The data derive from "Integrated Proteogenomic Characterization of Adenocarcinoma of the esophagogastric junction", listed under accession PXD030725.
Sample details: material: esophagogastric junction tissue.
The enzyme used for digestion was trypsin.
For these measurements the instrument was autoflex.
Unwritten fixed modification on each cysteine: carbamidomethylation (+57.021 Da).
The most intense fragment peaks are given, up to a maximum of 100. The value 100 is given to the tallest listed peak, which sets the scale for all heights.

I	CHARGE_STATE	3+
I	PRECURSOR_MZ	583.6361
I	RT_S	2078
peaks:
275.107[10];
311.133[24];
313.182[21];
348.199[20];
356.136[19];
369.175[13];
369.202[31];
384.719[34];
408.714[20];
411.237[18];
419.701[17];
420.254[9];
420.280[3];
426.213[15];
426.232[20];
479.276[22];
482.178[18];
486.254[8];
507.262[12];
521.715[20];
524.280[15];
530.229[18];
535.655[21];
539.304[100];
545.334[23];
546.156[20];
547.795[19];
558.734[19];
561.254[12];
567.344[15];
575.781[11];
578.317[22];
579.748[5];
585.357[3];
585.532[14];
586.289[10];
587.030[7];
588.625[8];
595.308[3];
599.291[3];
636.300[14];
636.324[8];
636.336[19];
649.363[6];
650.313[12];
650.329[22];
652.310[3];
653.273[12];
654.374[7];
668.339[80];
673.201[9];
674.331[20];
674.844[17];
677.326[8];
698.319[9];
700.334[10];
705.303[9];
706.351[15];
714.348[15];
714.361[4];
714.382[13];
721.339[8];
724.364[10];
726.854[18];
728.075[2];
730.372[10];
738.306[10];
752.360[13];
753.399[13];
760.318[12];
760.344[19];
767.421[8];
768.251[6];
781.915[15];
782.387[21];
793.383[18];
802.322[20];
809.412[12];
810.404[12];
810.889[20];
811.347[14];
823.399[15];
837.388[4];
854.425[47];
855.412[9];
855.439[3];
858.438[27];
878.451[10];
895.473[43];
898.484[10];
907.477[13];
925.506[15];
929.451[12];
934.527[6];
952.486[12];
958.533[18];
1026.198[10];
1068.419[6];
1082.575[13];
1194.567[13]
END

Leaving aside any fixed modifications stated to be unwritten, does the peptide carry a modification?
No, none.

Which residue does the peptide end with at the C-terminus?
R, that is, arginine.

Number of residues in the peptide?
It contains 15 residues.

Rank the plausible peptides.
VAKPEELQWELGGHR
Conf.: secure

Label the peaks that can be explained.
y3 (369.20), y4 (426.21), internal-AKPE (426.23), y5 (539.30), b6-H2O (636.34), y6-H2O (650.33), y6 (668.34), y11 2+ (677.33), b7 (767.42), y7-NH3 (837.39), y7 (854.43), b8-NH3 (878.45), b8 (895.47)

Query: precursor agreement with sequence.
The computed m/z is 583.6408; the error is therefore -8.1 ppm.

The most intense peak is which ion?
For m/z 539.304, the assignment is y5: the last 5 residues (LGGHR), charge 1+.

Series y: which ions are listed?
y3, y4, y5, y6, y7 and y11.

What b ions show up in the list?
b7 and b8.